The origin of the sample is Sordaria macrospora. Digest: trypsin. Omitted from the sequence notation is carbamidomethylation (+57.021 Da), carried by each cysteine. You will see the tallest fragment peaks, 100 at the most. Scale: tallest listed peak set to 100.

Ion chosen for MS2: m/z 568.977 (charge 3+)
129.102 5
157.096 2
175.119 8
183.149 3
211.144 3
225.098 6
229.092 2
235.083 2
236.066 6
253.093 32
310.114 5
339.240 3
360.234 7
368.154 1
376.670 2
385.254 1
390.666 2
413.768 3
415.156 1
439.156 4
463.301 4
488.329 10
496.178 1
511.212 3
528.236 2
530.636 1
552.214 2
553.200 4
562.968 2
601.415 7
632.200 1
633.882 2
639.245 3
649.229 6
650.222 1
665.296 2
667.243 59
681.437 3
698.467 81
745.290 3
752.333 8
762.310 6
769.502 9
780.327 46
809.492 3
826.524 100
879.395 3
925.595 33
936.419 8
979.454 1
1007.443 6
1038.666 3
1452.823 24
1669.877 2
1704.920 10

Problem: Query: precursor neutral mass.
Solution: That works out to 1703.909 Da: (m/z − 1.00728) × 3.

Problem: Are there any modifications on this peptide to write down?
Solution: No modification to report.

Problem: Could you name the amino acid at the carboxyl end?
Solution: Arginine, i.e. R.

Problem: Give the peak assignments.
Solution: internal VG-CO at 129.10; internal VG at 157.10; y1 at 175.12; internal PL-CO at 183.15; internal PL at 211.14; a2 at 225.10; internal GGN at 229.09; b2-H2O at 235.08; b2 at 253.09; b3 at 310.11; internal PLK at 339.24; y3 at 360.23; y7++ at 385.25; b8++ at 390.67; y8++ at 413.77; b4 at 439.16; y9++ at 463.30; y4 at 488.33; b5 at 496.18; y16+++ at 530.64; b6 at 553.20; prec-H2O+++ at 562.97; y5 at 601.42; y13++ at 633.88; a7 at 639.25; b7-H2O at 649.23; b7-NH3 at 650.22; b7 at 667.24; y6-NH3 at 681.44; y6 at 698.47; a8 at 752.33; b8-H2O at 762.31; y7 at 769.50; b8 at 780.33; y8-NH3 at 809.49; y8 at 826.52; b9 at 879.40; y9 at 925.60; b10 at 936.42; a11 at 979.45; b11 at 1007.44; y10 at 1038.67; y15 at 1452.82; prec at 1704.92

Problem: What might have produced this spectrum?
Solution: DHGEGGNIVGAPLKGKR
Certainty: firm